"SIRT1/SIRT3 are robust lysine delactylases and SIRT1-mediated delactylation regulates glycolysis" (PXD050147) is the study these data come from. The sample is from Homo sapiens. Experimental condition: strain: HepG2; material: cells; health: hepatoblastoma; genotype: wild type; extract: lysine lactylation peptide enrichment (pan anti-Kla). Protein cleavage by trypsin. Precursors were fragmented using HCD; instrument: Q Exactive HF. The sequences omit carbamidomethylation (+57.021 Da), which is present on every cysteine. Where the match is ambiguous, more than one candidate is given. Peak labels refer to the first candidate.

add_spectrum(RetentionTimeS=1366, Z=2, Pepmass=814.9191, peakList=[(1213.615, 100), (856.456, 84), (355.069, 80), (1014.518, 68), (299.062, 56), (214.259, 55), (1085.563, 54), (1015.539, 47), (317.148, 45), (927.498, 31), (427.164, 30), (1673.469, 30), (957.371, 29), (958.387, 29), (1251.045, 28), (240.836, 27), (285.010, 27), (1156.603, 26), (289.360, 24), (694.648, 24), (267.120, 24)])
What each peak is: 856.46 (y7), 927.50 (y8 +A), 1014.52 (y9 +S), 1085.56 (y10 +A), 1156.60 (y11 +A), 1213.62 (y12 +G), 317.15 (b3 +TSQ)
Candidate sequences:
  TSQVGAASAPAK(+72.02)ESPR (0.35)
  anything else (0.65)